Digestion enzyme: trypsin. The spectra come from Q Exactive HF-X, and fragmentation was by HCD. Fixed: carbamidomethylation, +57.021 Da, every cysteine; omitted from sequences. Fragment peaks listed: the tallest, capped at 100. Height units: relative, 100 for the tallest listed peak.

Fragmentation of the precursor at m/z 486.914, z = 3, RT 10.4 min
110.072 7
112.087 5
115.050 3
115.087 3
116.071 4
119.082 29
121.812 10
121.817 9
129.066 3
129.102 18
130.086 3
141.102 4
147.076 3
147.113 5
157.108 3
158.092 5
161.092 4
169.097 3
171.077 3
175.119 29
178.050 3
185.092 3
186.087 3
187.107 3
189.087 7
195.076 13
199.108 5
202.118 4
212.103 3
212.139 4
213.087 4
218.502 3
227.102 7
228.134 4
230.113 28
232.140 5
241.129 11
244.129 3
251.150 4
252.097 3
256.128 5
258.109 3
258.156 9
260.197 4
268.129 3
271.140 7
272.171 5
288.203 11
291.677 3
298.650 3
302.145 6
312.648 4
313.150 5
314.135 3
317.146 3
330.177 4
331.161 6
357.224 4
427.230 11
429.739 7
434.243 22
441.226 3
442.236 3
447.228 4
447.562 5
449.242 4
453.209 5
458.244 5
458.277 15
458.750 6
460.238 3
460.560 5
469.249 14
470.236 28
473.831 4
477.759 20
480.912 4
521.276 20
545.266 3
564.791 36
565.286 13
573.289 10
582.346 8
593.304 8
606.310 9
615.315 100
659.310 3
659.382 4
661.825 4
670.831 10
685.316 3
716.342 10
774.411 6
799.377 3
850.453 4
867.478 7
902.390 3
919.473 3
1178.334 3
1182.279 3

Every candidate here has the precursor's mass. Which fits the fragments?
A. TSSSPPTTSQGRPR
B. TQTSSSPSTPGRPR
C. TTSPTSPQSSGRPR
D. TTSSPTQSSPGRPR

Candidate B: TQTSSSPSTPGRPR. Matches among the b and y ions: 3 for A, 12 for B, 3 for C and 4 for D.

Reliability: very high
Fragment ions: imm R-NH3 = 112.09, y1-H2O = 157.11, y1-NH3 = 158.09, int(TS-CO) = 161.09, int(TS-H2O) = 171.08, y1 = 175.12, int(SP) = 185.09, int(TS) = 189.09, int(TP) = 199.11, a2 = 202.12, b2-H2O = 212.10, b2-NH3 = 213.09, b2 = 230.11, int(TPG) = 256.13, y2 = 272.17, y5++ = 291.68, b3-H2O = 313.15, b3-NH3 = 314.14, int(QTS) = 317.15, b3 = 331.16, y8++ = 434.24, y9-NH3++ = 469.25, y9++ = 477.76, precursor-H2O+++ = 480.91, y10++ = 521.28, y11++ = 564.79, y5 = 582.35, y12-H2O++ = 606.31, y12++ = 615.32, y13-NH3++ = 670.83, y8-NH3 = 850.45, y8 = 867.48